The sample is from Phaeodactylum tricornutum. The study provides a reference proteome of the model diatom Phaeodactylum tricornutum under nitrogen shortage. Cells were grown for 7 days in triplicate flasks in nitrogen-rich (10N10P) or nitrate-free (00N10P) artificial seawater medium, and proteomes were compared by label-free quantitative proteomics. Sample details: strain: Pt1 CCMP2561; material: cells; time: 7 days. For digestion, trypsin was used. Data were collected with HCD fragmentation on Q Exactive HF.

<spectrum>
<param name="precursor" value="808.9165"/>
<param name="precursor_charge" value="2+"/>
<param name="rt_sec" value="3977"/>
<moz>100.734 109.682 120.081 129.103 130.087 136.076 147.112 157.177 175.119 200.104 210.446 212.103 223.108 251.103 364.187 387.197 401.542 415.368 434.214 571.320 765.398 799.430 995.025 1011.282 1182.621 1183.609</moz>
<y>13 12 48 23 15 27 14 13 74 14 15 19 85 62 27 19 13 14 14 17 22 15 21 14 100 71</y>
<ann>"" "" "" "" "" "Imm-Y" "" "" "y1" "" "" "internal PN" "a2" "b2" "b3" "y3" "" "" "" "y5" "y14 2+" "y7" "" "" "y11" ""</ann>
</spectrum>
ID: SYLAPNTADLALPDR (0.99)
Chemical formula: C71H113N19O24
Precursor error: -1.3 ppm
Explained intensity: 60%
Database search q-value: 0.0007
Protein match: SAP domain-containing protein (PHATRDRAFT_43037, B7FQE7)
Position in protein: 138-152
Species: Phaeodactylum tricornutum
Measured neutral mass: 1615.818 Da
Order taken from the database: P5-A8, D9-L10, A11-L12, P13-D14